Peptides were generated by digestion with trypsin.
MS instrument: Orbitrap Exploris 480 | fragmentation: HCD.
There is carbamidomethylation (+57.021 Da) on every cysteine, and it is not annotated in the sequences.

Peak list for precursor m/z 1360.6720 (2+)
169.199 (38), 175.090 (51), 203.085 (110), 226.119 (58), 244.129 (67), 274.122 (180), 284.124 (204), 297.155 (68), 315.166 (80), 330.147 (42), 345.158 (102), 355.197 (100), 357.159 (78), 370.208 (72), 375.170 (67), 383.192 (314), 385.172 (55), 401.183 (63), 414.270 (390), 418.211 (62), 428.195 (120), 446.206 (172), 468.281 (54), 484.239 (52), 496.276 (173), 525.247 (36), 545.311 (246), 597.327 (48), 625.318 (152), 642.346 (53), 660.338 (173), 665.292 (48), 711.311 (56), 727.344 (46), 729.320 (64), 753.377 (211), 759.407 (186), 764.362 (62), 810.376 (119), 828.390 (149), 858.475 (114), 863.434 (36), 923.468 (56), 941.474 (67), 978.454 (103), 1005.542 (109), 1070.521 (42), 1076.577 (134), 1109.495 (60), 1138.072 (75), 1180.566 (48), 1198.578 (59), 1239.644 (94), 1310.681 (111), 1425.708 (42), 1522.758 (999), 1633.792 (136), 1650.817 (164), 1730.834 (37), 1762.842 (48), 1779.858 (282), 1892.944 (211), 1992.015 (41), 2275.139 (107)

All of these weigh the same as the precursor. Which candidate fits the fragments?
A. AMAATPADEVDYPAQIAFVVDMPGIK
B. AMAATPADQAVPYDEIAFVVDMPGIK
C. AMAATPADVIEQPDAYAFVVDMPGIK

C, AMAATPADVIEQPDAYAFVVDMPGIK.

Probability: 0.99
Assigned peaks: y4 414.270; y5 545.311; y6 660.338; y7 759.407; y8 858.475; y9 1005.542; y10 1076.577; y11 1239.644; y12 1310.681; y13 1425.708; y14 1522.758; y15 1650.817; y16 1779.858; y17 1892.944; y18 1992.015; y21 2275.139; y21^2 1138.072; b2 203.085; b3 274.122; b4 345.158; b5 446.206; b8 729.320; b9 828.390; b10 941.474; b11 1070.521; b12 1198.578; y14-17^2 753.377; y15-17 1633.792; y16-17 1762.842; b5-18 428.195; b6-18 525.247; b8-18 711.311; b9-18 810.376; b10-18 923.468; b12-18 1180.566; a2 175.090; a5 418.211; int QP 226.119; int AAT 244.129; int PAD 284.124; int MAAT 375.170; int PADV 383.192; int TPAD 385.172; int PADVI 496.276; int PADVIE 625.318; int PDAYAF 665.292